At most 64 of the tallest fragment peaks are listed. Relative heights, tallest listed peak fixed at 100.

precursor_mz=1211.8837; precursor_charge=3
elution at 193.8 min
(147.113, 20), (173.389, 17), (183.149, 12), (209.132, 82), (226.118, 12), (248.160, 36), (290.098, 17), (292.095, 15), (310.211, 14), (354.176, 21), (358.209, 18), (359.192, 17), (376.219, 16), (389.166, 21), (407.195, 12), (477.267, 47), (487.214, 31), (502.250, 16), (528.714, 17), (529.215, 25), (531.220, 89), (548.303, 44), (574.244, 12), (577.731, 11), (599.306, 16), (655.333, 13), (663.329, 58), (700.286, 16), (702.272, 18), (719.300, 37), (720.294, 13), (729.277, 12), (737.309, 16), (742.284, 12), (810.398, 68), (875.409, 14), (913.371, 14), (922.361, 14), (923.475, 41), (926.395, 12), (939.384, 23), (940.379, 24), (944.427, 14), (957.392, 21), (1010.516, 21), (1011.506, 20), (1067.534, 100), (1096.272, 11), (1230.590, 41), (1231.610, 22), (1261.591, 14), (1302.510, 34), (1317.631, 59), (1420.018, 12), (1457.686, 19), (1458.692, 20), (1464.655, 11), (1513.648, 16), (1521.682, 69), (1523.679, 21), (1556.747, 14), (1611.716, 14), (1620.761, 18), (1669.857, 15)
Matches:
1. AATNESYGYTEDPIVSSDIVGM[+15.9949]SYGSLFDATQTK, probability 99%
Modified residues: oxidation on M22
Chemical formula: C157H237N37O60S
Calculated mass: 3632.6352 Da
Precursor error: -1.6 ppm
Explained intensity: 64%
Bond coverage: 21 of 33
Measured neutral mass: 3632.629 Da
Residues whose order the peaks leave open: A1-E5, G8-Y9, T10-D12, P13-V15, S16-I19
Fragment assignments: 1067.53 is y10, 1521.68 is y14, 810.40 is y7, 1317.63 is y12, 663.33 is y6, 477.27 is y4, 548.30 is y5, 1230.59 is y11, 923.48 is y8, 719.30 is b7-H2O, 248.16 is y2, 1302.51 is b12, 487.21 is b5, 940.38 is b9-H2O 13C, 939.38 is b9-H2O, 957.39 is b9, 1010.52 is y9, 389.17 is int(VSSD), 147.11 is y1, 1458.69 is y14-CH4SO 13C, 1457.69 is y14-CH4SO, 1620.76 is y15, 358.21 is y3-H2O, 359.19 is y3-NH3, 290.10 is int(SSD), 599.31 is int(PIVSSD), 376.22 is y3, 737.31 is b7, 292.10 is int(GM[+15.9949]S), 1556.75 is y15-CH4SO, 310.21 is int(PIV), 1611.72 is b15, 574.24 is b6, 226.12 is b3-H2O, 1464.66 is y13

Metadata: The sample: organism: human gut microbiota; material: fecal microbes (stool). Proteins were proteolysed with trypsin. Instrument: Orbitrap Fusion, HCD.